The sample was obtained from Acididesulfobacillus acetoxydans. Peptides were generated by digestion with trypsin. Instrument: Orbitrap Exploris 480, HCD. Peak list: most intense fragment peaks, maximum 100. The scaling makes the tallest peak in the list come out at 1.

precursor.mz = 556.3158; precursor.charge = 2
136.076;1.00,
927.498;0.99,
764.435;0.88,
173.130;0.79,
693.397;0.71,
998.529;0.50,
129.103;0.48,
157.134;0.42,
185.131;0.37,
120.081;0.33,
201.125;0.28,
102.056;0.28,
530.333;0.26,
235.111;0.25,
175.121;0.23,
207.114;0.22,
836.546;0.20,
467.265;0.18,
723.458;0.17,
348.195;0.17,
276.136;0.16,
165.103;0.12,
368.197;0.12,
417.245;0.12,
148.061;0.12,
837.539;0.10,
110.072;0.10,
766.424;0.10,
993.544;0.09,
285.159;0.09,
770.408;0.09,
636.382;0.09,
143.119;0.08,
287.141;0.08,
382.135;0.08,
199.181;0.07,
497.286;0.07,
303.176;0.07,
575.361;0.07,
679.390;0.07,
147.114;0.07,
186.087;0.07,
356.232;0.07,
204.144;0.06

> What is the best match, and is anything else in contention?
IAYAYLLER
Chance of being right: 0.99
Other possibilities: none in contention

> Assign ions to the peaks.
102.056  Imm-E
136.076  Imm-Y
157.134  a2
175.121  y1
185.131  b2
207.114  internal AY-CO
235.111  internal AY
287.141  y2-NH3
348.195  b3
417.245  y3
530.333  y4
693.397  y5
764.435  y6
927.498  y7
998.529  y8

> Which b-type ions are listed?
b2 and b3.

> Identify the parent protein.
HD/PDEase domain protein (DEACI_0548, A0A8S0WLA2), residues 43 to 51.

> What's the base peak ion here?
The m/z 136.076 peak is Imm-Y, meaning the immonium ion of tyrosine.

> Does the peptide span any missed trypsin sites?
No site was missed.